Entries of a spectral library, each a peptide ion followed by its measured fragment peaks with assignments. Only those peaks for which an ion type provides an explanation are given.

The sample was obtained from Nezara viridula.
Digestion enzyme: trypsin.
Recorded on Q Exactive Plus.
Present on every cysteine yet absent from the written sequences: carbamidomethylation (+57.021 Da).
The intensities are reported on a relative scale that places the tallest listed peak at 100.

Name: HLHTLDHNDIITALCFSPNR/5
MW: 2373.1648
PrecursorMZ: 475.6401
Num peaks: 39
173.092 8 int TA
175.119 25 y1
193.610 11 y3++
212.102 8 int PN
223.154 13 a2
237.126 9 y4++
251.149 27 b2
272.135 8 y2-NH3
289.161 9 y2
361.836 22 b9+++
369.185 14 y3-NH3
370.197 9 b3-H2O
386.213 97 y3
388.211 3 b3
390.674 4 y6++
395.137 6 int CFS
399.531 8 b10+++
456.219 3 y4-NH3
470.909 9 b12+++
471.242 10 b4-H2O
473.245 85 y4
484.736 3 b8++
533.244 8 b9-H2O++
542.250 98 b9++
589.790 8 b10-H2O++
598.793 79 b10++
602.308 4 y5-H2O
620.314 86 y5
646.825 3 b11-NH3++
655.333 33 b11++
696.853 100 b12-H2O++
705.855 18 b12++
717.367 6 b6
732.370 31 b13-H2O++
732.872 31 b13-H2O++ isotope
741.377 19 b13++
780.341 27 y6
797.917 3 b14++
946.447 6 y8-H2O
Chance of being right: 0.99

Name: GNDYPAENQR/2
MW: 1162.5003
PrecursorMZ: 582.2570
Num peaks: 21
102.056 1 Imm-E
136.076 14 Imm-Y
155.045 4 b2-NH3
172.072 16 b2
175.119 3 y1
230.077 2 int ND
269.088 5 b3-H2O
270.072 8 b3-NH3
287.099 47 b3
357.680 16 y6++
417.219 5 y3
422.169 9 a4
439.214 4 y7++
450.163 3 b4
546.262 5 y4
617.302 10 y5
696.345 1 y6-H2O
697.329 4 y6-NH3
714.353 100 y6
877.418 9 y7
992.439 4 y8
Chance of being right: 0.99

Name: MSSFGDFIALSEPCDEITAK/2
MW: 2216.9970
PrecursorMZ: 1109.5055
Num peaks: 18
288.100 6 b3-H2O
319.196 15 y3
320.123 7 int FGD
432.281 5 y4
502.159 6 int EPCD
561.324 16 y5
607.217 6 b6-H2O
615.242 6 int PCDEI
772.293 5 b7
885.376 7 b8
933.432 85 y8
956.415 7 b9
1044.462 7 y9-H2O
1062.472 31 y9
1149.508 88 y10
1262.591 57 y11
1333.627 100 y12
1446.712 27 y13
Chance of being right: 0.99